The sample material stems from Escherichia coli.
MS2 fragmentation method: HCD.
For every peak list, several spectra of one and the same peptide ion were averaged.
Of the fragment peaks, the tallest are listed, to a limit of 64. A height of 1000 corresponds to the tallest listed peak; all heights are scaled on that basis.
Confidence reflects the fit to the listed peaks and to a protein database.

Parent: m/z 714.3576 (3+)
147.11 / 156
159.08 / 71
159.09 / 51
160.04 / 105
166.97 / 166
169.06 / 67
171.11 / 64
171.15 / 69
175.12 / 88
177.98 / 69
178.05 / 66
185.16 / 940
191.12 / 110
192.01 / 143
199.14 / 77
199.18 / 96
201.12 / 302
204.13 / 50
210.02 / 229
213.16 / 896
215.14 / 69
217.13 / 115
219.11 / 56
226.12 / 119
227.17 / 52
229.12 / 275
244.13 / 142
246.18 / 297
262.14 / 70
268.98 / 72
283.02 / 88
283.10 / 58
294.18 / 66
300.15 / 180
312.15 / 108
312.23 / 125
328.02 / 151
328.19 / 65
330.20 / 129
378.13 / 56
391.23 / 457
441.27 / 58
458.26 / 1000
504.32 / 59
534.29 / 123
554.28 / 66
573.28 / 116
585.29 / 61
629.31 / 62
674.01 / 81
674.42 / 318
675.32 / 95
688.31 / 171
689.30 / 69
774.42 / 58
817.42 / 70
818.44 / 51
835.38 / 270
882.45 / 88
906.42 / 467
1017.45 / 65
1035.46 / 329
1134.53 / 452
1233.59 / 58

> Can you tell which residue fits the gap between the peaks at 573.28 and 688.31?
A difference of 115.03 is observed; it matches aspartate (D), residue mass 115.03.

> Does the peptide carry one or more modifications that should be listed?
Yes. The peptide carries the following: oxidation on M1.

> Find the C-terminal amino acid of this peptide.
Lysine, written K.

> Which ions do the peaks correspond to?
458.26 y4
906.42 y8
1134.53 y10
1035.46 y9
246.18 y2
835.38 y7
300.15 int. VEA
688.31 y6
147.11 y1
312.23 int. IVV
573.28 y5
312.15 int. PDV
689.30 y6 isotope
1017.45 y9-H2O
328.19 int. VVE
1233.59 y11
441.27 int. IVVE
378.13 int. FDD

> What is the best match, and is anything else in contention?
M[+15.9949]IGPDHKIVVEAFDDPDVK 95%

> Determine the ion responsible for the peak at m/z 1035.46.
The peak at m/z 1035.46 is the ion y9, which here means the last 9 residues (EAFDDPDVK), charge 1+.

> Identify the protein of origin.
Protein CreA (creA, P0AE91), residues 33 to 51.